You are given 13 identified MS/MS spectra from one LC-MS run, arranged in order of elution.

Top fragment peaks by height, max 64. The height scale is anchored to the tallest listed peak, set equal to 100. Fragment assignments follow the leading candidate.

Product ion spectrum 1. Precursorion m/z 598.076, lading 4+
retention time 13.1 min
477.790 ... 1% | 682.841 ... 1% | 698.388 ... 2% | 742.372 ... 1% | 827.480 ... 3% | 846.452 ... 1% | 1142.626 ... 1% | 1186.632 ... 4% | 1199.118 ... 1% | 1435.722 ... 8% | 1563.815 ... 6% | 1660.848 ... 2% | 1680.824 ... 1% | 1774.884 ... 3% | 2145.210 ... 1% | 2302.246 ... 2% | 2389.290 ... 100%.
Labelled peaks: 682.841 y(12)^2, 1435.722 y(13) +A, 1563.815 y(14) +K, 846.452 y(15)^2 +K, 698.388 b(6), 477.790 b(8)^2 +KK, 1142.626 b(20)^2, 2389.290 p
Assignment: KDRVAQKKASFLRAQERAAES, probability 90%
Calculated monoisotopic mass: 2388.2986 Da
Explained intensity: 86%

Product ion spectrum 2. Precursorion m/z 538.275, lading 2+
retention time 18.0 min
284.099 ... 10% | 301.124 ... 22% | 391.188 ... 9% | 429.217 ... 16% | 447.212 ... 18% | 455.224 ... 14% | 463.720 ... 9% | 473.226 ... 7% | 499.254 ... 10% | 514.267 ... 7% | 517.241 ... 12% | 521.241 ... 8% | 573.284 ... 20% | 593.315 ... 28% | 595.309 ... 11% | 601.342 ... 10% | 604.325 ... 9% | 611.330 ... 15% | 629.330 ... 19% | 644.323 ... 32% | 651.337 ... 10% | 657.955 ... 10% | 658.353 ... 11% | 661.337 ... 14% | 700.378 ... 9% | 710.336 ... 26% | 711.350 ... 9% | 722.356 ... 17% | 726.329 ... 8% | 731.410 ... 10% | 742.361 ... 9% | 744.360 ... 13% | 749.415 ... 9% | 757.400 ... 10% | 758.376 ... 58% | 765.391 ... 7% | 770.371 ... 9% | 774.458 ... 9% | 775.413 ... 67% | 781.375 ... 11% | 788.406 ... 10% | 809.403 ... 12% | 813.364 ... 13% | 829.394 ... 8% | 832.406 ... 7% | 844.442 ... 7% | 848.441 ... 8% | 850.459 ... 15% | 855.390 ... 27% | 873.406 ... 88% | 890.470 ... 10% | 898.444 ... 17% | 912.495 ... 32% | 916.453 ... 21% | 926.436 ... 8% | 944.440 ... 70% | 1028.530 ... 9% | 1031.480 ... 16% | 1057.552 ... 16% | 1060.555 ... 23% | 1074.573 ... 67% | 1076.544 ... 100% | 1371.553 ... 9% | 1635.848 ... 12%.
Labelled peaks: 447.212 y(4), 775.413 y(7) +KSL, 912.495 y(8) +H, 301.124 b(2) +YH, 429.217 b(3) +K, 629.330 b(5) +SL, 758.376 b(6) +E, 873.406 b(7) +D, 944.440 b(8) +A, 757.400 y(7)-18, 611.330 b(5)-18, 855.390 b(7)-18, 926.436 b(8)-18, 463.720 b(8)-18^2, 601.342 a(5), 916.453 a(8)
Assignment: YHKSLEDAL, probability 99%
Calculated monoisotopic mass: 1074.5346 Da
Explained intensity: 40%

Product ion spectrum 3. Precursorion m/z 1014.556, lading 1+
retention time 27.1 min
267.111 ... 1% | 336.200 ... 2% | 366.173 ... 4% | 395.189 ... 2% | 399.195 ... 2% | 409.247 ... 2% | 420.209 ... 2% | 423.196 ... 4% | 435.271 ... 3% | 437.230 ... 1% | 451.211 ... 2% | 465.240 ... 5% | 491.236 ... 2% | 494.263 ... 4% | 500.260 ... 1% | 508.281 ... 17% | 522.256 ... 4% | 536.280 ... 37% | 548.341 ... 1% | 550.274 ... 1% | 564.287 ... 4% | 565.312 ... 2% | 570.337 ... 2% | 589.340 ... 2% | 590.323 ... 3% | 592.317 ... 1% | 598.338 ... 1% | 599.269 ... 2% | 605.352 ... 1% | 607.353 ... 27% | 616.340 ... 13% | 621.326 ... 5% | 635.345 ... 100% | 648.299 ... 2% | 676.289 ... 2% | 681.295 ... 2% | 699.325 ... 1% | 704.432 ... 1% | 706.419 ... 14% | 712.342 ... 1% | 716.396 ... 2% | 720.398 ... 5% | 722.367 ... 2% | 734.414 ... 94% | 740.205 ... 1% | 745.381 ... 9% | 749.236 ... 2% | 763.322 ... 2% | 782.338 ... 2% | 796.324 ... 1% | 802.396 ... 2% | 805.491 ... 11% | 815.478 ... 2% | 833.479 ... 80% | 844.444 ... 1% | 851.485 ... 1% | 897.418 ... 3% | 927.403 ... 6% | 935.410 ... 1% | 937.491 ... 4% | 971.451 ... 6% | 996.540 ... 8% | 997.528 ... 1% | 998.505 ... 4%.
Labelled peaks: 616.340 y(5), 745.381 y(6) +E, 844.444 y(7) +V, 536.280 b(5), 635.345 b(6) +V, 734.414 b(7) +V, 833.479 b(8) +V, 716.396 b(7)-18, 815.478 b(8)-18, 508.281 a(5), 607.353 a(6), 706.419 a(7), 805.491 a(8), 996.540 p-18, 997.528 p-17, 267.111 internal EH, 336.200 internal HVV, 366.173 internal VEH, 423.196 internal GVEH, 435.271 internal HVVV, 465.240 internal VEHV
Assignment: IGVEHVVVY, probability 99%
Calculated monoisotopic mass: 1013.5546 Da
Explained intensity: 82%

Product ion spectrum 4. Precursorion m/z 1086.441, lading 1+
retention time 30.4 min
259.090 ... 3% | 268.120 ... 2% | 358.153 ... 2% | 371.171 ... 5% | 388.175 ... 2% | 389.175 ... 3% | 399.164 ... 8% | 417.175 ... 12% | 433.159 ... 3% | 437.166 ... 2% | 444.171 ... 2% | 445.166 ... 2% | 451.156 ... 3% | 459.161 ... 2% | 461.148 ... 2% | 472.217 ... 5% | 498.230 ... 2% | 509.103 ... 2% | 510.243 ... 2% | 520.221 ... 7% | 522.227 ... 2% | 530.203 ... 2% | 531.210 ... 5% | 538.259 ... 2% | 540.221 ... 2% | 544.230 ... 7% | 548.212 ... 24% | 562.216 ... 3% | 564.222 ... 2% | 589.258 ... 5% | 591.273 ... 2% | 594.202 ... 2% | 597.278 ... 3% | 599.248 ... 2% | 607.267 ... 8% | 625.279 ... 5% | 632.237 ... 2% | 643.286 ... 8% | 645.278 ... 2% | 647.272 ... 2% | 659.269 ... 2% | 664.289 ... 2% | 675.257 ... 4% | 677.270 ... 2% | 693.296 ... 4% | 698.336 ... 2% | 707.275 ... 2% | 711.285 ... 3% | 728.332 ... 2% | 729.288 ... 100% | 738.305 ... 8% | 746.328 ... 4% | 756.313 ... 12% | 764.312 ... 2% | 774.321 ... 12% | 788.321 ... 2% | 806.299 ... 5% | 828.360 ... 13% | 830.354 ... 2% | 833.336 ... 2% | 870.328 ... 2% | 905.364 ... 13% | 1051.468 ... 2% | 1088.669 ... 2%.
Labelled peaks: 632.237 y(5), 729.288 y(6) +P, 828.360 y(7) +V, 259.090 b(2) +EE, 358.153 b(3) +V, 643.286 b(6) +PTS, 774.321 b(7) +M, 905.364 b(8) +M, 711.285 y(6)-18, 538.259 b(5)-18, 625.279 b(6)-18, 756.313 b(7)-18, 746.328 a(7), 417.175 internal PTSM, 548.212 internal PTSMM
Assignment: EEVPTSMMY, probability 99%
Calculated monoisotopic mass: 1085.4409 Da
Explained intensity: 60%

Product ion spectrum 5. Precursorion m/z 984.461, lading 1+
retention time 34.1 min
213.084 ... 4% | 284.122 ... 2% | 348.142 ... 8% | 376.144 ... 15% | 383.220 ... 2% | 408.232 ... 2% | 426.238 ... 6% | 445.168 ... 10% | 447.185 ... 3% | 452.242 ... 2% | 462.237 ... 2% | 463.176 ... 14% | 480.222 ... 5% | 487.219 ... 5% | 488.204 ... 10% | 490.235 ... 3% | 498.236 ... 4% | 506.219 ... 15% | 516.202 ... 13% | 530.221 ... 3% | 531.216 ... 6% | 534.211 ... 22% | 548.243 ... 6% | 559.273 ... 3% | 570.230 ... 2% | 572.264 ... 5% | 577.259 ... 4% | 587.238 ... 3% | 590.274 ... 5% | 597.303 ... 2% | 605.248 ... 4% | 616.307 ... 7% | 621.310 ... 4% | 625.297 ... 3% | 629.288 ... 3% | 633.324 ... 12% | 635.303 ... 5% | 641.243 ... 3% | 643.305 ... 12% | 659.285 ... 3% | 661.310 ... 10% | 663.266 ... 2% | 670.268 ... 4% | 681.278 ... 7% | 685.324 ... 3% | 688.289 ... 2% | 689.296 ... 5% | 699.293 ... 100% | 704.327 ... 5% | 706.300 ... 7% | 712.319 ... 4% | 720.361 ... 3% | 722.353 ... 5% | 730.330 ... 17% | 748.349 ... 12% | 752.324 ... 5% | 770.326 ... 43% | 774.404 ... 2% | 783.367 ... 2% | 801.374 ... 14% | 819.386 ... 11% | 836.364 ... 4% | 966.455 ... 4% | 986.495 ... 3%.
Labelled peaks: 487.219 y(4), 699.293 y(6) +PD, 770.326 y(7) +A, 383.220 b(4), 498.236 b(5) +D, 661.310 b(6) +Y, 748.349 b(7) +S, 819.386 b(8) +A, 681.278 y(6)-18, 752.324 y(7)-18, 480.222 b(5)-18, 643.305 b(6)-18, 730.330 b(7)-18, 801.374 b(8)-18, 633.324 a(6), 966.455 p-18, 213.084 internal PD, 284.122 internal APD, 376.144 internal PDY, 447.185 internal APDY, 463.176 internal PDYS, 534.211 internal PDYSA
Assignment: LTAPDYSAF, probability 99%
Calculated monoisotopic mass: 983.4600 Da
Explained intensity: 63%

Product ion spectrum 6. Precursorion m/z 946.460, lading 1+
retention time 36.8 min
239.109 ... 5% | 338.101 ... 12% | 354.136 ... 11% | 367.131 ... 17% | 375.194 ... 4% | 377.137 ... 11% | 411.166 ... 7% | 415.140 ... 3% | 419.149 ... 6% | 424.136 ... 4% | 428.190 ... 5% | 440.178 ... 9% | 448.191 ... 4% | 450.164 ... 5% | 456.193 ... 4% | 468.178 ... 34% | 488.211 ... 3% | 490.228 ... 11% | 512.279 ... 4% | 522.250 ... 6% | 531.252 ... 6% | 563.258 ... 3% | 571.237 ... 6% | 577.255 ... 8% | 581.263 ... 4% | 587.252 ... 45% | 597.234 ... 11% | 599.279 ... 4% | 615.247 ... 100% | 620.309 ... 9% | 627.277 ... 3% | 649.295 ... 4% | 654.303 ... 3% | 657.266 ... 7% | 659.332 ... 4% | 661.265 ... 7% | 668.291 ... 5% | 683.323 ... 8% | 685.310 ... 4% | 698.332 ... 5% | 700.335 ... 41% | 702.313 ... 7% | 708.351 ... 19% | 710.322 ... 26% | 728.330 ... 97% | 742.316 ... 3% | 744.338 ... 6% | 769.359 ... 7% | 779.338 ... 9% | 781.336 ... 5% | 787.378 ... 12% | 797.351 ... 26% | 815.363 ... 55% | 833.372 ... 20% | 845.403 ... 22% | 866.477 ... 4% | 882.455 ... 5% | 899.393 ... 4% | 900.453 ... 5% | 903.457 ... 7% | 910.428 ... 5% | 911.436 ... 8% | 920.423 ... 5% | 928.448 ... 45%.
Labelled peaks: 708.351 y(7), 845.403 y(8) +H, 239.109 b(2) +TH, 354.136 b(3) +D, 411.166 b(4) +G, 468.178 b(5) +G, 615.247 b(6) +F, 728.330 b(7) +L, 815.363 b(8) +S, 450.164 b(5)-18, 597.234 b(6)-18, 710.322 b(7)-18, 797.351 b(8)-18, 440.178 a(5), 587.252 a(6), 700.335 a(7), 787.378 a(8), 928.448 p-18, 367.131 internal HDGG, 375.194 internal GGFL, 377.137 internal DGGF
Assignment: THDGGFLSL, probability 99%
Calculated monoisotopic mass: 945.4556 Da
Explained intensity: 70%

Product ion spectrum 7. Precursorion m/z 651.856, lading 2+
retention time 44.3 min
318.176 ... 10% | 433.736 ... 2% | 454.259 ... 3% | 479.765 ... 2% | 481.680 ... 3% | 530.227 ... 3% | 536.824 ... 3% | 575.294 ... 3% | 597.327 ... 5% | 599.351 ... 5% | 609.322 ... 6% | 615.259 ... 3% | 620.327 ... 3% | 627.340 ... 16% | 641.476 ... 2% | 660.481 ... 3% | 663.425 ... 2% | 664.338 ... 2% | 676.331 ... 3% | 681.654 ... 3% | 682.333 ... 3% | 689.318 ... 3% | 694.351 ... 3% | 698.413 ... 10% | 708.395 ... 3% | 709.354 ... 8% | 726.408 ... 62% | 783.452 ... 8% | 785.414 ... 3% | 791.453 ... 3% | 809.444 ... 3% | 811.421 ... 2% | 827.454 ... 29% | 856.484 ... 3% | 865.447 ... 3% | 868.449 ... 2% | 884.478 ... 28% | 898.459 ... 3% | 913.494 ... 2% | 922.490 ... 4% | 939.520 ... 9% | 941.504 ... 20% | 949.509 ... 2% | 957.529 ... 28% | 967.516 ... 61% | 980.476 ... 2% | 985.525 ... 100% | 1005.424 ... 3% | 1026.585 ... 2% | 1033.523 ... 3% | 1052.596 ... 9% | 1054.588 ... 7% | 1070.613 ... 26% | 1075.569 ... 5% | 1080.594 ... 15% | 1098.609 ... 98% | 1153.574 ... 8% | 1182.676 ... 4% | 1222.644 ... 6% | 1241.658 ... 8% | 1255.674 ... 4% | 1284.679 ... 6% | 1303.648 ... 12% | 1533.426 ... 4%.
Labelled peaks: 318.176 y(2) +LW, 627.340 b(5), 726.408 b(6) +V, 827.454 b(7) +T, 884.478 b(8) +G, 985.525 b(9) +T, 1098.609 b(10) +L, 609.322 b(5)-18, 708.395 b(6)-18, 809.444 b(7)-18, 433.736 b(8)-18^2, 967.516 b(9)-18, 1080.594 b(10)-18, 599.351 a(5), 698.413 a(6), 856.484 a(8), 957.529 a(9), 1070.613 a(10)
Assignment: EVRELVTGTLW, probability 90% or GFITGEIGPILW, probability 5%
The evidence is split between these peptides.
Calculated monoisotopic mass: 1301.6980 Da
Explained intensity: 71%

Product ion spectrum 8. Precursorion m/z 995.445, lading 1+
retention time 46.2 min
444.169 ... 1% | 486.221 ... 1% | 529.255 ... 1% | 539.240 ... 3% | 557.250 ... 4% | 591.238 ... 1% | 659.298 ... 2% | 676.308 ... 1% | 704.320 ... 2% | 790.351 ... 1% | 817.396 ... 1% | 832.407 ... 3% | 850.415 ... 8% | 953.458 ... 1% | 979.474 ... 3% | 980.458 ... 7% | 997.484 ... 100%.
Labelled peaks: 486.221 b(4), 557.250 b(5) +A, 704.320 b(6) +F, 539.240 b(5)-18, 529.255 a(5)
Assignment: EEINAFSW, probability 90%
Calculated monoisotopic mass: 994.4396 Da
Explained intensity: 8%

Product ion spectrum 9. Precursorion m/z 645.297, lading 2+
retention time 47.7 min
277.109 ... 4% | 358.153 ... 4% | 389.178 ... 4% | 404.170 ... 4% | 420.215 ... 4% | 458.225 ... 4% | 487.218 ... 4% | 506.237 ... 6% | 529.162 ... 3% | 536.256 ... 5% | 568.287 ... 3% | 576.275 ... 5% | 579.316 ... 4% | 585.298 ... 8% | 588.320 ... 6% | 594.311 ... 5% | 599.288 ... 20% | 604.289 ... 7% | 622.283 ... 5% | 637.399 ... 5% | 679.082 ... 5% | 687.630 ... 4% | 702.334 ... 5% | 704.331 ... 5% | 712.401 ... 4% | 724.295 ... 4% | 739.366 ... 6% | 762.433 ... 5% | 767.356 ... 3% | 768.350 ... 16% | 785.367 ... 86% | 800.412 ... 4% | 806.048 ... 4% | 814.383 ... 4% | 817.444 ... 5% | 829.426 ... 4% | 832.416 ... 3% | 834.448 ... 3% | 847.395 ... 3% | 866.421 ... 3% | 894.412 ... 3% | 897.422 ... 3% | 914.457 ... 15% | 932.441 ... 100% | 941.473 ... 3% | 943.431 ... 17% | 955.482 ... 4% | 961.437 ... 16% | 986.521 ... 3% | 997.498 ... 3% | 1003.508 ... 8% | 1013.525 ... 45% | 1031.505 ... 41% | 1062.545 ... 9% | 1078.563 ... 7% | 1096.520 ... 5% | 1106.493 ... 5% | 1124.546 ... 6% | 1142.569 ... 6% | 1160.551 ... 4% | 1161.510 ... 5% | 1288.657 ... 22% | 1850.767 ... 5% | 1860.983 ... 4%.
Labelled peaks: 599.288 y(4), 785.367 y(5) +W, 932.441 y(6) +F, 1031.505 y(7) +V, 1160.551 y(8) +E, 358.153 b(3) +EEV, 847.395 b(6) +FWR, 961.437 b(7) +N, 1124.546 b(8) +Y, 768.350 y(5)-17, 458.225 y(6)-17^2, 1142.569 y(8)-18, 487.218 b(4)-18, 829.426 b(6)-18, 943.431 b(7)-18, 1106.493 b(8)-18, 1096.520 a(8), 604.289 internal FWRN
Assignment: EEVFWRNYF, probability 99%
Calculated monoisotopic mass: 1288.5877 Da
Explained intensity: 55%

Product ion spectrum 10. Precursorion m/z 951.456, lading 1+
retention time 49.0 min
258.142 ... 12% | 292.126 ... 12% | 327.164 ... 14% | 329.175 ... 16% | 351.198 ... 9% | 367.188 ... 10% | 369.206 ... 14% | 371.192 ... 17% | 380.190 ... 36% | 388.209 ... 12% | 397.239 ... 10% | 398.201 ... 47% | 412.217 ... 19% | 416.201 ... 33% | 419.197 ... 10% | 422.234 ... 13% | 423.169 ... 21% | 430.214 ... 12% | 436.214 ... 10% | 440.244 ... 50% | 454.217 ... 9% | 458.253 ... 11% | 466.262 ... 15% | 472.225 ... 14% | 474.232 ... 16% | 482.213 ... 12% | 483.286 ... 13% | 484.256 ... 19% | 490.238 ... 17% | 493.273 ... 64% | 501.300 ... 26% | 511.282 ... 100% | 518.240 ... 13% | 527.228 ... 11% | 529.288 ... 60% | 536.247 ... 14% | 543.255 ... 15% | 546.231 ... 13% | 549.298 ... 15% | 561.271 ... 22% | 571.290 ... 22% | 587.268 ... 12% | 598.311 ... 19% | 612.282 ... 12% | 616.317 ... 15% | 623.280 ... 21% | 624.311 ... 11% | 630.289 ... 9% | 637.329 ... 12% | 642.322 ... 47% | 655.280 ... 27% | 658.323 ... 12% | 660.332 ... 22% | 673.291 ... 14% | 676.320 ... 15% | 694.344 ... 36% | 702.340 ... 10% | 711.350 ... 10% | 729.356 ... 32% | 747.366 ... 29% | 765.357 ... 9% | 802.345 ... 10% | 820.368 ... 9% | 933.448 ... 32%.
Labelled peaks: 292.126 y(2) +SW, 423.169 y(3) +M, 536.247 y(4) +L, 623.280 y(5) +S, 765.357 y(7) +AA, 258.142 b(3) +SVA, 329.175 b(4) +A, 416.201 b(5) +S, 529.288 b(6) +L, 660.332 b(7) +M, 747.366 b(8) +S, 518.240 y(4)-18, 676.320 y(6)-18, 398.201 b(5)-18, 511.282 b(6)-18, 642.322 b(7)-18, 729.356 b(8)-18, 388.209 a(5), 501.300 a(6), 933.448 p-18, 419.197 internal SLMS
Assignment: SVAASLMSW, probability 99%
Calculated monoisotopic mass: 950.4532 Da
Explained intensity: 45%

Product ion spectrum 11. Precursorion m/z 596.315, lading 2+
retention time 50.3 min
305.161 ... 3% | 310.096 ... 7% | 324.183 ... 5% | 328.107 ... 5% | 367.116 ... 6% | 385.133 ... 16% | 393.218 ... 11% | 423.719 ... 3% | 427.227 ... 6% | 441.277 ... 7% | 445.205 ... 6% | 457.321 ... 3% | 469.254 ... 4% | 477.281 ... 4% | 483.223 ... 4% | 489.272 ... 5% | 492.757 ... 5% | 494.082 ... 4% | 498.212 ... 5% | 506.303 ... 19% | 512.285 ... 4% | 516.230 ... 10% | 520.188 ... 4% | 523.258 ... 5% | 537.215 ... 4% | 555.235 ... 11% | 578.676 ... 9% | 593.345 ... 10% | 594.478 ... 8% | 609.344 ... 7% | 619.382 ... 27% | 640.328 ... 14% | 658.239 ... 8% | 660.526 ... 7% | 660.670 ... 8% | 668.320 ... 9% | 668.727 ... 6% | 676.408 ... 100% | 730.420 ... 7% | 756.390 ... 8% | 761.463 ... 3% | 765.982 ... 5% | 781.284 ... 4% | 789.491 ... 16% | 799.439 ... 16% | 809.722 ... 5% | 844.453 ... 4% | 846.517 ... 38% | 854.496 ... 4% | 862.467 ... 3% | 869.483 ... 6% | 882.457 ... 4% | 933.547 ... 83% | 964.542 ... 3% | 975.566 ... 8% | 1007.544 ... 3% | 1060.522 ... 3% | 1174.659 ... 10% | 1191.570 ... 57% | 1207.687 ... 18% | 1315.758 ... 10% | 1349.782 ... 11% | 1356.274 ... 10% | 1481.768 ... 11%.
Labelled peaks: 393.218 y(3) +ARF, 506.303 y(4) +L, 619.382 y(5) +L, 676.408 y(6) +G, 789.491 y(7) +L, 846.517 y(8) +G, 933.547 y(9) +S, 516.230 b(5), 799.439 b(8) +GLL, 305.161 y(2)-17, 489.272 y(4)-17, 328.107 b(3)-18, 385.133 b(4)-18, 498.212 b(5)-18, 555.235 b(6)-18, 668.320 b(7)-18
Assignment: EESGLGLLARF, probability 99%
Calculated monoisotopic mass: 1190.6295 Da
Explained intensity: 51%

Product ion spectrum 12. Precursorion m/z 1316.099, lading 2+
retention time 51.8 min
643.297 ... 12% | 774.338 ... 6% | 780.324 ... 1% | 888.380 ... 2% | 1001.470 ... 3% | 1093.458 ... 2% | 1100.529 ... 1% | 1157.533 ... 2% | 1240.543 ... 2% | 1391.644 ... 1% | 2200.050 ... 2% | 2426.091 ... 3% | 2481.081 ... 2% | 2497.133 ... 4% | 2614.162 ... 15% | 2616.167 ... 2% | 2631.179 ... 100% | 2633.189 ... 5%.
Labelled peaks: 643.297 y(6), 774.338 y(7) +M, 888.380 y(8) +N, 1001.470 y(9) +L, 1100.529 y(10) +V, 1391.644 y(12) +YQ, 780.324 b(7), 1093.458 b(10) +QNA, 1240.543 b(11) +F, 2481.081 b(22)-17, 2631.179 p
Assignment: AQHDEAQQNAFYQVLNMPNLNAD, probability 90%
Calculated monoisotopic mass: 2630.1820 Da
Explained intensity: 80%

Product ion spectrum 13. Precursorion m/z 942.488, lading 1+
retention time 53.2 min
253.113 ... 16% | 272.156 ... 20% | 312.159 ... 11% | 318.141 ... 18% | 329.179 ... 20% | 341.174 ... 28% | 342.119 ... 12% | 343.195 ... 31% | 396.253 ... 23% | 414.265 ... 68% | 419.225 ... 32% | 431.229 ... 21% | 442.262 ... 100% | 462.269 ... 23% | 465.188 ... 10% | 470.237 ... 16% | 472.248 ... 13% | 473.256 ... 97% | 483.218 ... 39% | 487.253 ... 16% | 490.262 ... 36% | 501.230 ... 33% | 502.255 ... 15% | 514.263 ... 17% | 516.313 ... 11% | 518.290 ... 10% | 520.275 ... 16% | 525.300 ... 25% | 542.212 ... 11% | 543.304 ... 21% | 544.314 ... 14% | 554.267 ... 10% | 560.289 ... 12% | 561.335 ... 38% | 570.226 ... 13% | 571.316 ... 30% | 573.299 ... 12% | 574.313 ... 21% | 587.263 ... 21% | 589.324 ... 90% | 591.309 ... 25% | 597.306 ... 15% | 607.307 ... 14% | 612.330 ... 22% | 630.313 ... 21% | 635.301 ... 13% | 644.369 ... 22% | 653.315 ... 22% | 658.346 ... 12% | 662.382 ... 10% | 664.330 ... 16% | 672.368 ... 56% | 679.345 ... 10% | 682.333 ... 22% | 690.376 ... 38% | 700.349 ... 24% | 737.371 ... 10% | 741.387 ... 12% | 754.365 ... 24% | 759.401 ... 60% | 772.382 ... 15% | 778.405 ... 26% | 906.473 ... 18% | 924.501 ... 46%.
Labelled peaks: 253.113 y(2) +SF, 501.230 y(4) +FT, 772.382 y(7) +TGL, 272.156 b(3) +AVT, 329.179 b(4) +G, 442.262 b(5) +L, 589.324 b(6) +F, 690.376 b(7) +T, 483.218 y(4)-18, 754.365 y(7)-18, 571.316 b(6)-18, 672.368 b(7)-18, 759.401 b(8)-18, 414.265 a(5), 561.335 a(6), 662.382 a(7), 419.225 internal TGLF
Assignment: AVTGLFTSF, probability 99%
Calculated monoisotopic mass: 941.4858 Da
Explained intensity: 42%

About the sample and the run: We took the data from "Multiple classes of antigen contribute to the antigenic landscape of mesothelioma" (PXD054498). Derived from Homo sapiens. The sample: material: pleural effusion cells; clinical group: epithelioid malignant pleural mesothelioma; extract: HLA class I peptides (W6/32 immunoprecipitation). The peptides went into the measurement without being digested by a protease. Acquisition instrument: Bruker Daltonics timsTOF series.